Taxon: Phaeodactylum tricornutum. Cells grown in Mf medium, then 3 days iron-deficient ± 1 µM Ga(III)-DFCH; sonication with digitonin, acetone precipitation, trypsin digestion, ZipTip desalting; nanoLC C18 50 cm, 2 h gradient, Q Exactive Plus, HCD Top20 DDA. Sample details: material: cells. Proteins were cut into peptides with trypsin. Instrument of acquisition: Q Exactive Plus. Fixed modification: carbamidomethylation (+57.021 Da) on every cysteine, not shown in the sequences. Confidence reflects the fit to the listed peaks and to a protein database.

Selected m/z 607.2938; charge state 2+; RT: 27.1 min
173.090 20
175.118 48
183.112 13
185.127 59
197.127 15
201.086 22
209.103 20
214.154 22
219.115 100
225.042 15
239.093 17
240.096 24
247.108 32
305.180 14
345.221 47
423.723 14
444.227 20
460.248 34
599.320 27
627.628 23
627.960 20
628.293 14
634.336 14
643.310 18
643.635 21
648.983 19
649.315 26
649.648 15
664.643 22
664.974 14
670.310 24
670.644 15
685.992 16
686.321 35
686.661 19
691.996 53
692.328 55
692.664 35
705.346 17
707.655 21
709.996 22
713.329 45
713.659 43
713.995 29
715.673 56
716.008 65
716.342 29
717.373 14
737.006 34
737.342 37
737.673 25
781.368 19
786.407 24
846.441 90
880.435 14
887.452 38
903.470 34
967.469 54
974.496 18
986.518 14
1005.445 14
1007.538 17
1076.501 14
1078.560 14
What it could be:
1. M[Oxidation]VSVM[Oxidation]SELGTK (fairly high)
Modifications: oxidation on M1 and oxidation on M5
Monoisotopic mass: 1212.5730 Da
Precursor error: +0.0 ppm
Explained intensity: 17%
Cleavages seen: 5 of 10
Source protein: Small ribosomal subunit protein eS1 (PHATRDRAFT_17545, B7FPM3)
Location: 168-178
Taxon: Phaeodactylum tricornutum
Observed mass: 1212.573 Da
What each peak is: 219.115 a2, 967.469 y9, 903.470 y9-CH4SO, 247.108 b2, 781.368 y7, 880.435 y8, 305.180 y3, 717.373 y7-CH4SO, 634.336 y6, 183.112 b2-CH4SO